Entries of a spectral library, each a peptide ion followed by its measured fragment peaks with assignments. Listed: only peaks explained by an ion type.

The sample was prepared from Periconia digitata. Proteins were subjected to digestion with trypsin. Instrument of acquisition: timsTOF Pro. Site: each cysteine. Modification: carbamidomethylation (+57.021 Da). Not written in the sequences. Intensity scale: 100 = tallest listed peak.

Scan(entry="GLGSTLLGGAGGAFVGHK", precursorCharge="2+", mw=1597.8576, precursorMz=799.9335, mz=[341.188,398.196,440.251,501.299,511.283,529.290,587.325,624.373,681.384,686.366,699.400,772.405,791.431,809.448,827.459,843.435,884.484,900.461,957.485,1070.567,1183.653,1284.703,1315.700,1428.745,1452.756,1598.856], intensity=[3.3,4.1,1.6,6.6,7.2,7.3,7.0,3.7,2.0,2.2,2.7,20.2,2.7,2.5,5.1,4.6,1.6,15.6,58.5,29.3,5.1,3.8,1.9,12.3,1.4,100.0], ion=["y3","b5-H2O","y4","a6","b6-H2O","b6","y5","b7-H2O","b8-H2O","y15(2+)","b8","y8","parent-NH3(2+)","b10-H2O","b10","y9","b11","y10","y11","y12","y13","y14","b16","y16","b17","parent"])
Conf.: very high